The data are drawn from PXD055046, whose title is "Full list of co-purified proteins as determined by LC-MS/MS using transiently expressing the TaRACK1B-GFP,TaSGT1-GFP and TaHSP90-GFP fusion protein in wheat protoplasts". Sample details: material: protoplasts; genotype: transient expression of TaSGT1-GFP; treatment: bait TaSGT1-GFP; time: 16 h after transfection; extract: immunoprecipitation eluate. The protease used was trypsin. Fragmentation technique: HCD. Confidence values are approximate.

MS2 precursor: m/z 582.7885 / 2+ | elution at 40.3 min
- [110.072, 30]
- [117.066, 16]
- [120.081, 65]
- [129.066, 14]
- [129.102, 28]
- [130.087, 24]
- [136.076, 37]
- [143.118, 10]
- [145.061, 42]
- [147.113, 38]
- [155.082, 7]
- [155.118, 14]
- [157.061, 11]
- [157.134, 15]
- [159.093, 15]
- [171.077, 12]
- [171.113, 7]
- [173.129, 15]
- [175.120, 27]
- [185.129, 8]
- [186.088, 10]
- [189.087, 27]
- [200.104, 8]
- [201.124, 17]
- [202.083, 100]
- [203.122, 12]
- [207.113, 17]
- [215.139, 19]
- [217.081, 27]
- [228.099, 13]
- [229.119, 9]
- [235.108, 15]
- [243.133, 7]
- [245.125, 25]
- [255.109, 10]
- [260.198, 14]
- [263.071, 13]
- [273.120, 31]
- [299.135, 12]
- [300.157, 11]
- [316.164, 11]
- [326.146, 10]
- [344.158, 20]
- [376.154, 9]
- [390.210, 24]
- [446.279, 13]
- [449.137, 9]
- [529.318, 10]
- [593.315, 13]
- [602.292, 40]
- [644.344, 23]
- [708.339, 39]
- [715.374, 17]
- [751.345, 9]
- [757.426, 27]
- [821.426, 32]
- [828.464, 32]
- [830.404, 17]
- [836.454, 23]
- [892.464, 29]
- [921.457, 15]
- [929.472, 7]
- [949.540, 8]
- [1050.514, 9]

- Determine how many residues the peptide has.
  11 residues in total.

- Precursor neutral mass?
  The m/z less the proton mass (1.00728), all multiplied by 2, is 1163.562 Da.

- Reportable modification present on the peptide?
  Yes, oxidation on M8.

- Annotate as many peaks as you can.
  * 147.113 = y1
* 260.198 = y2
* 446.279 = y3
* 593.315 = y4
* 708.339 = y5
* 821.426 = y6
* 892.464 = y7
* 145.061 = b2
* 202.083 = b3
* 273.120 = b4
* 344.158 = b5
* 129.102 = y1-H2O
* 130.087 = y1-NH3
* 529.318 = y4-CH4SO
* 644.344 = y5-CH4SO
* 757.426 = y6-CH4SO
* 828.464 = y7-CH4SO
* 255.109 = b4-H2O
* 326.146 = b5-H2O
* 117.066 = a2
* 245.125 = a4
* 316.164 = a5
* 186.088 = GGA internal
* 200.104 = GAA internal
* 300.157 = AID internal
* 376.154 = IDM[+15.9949] internal
* 159.093 = W immonium

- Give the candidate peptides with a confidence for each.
  SGGAAIDM[+15.9949]WIK, probability 0.99

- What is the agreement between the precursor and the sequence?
  Error -1.8 ppm vs. calculated m/z 582.7895.

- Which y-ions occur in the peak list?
  y1, y2, y3, y4, y5, y6 and y7.

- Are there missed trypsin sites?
  There are none.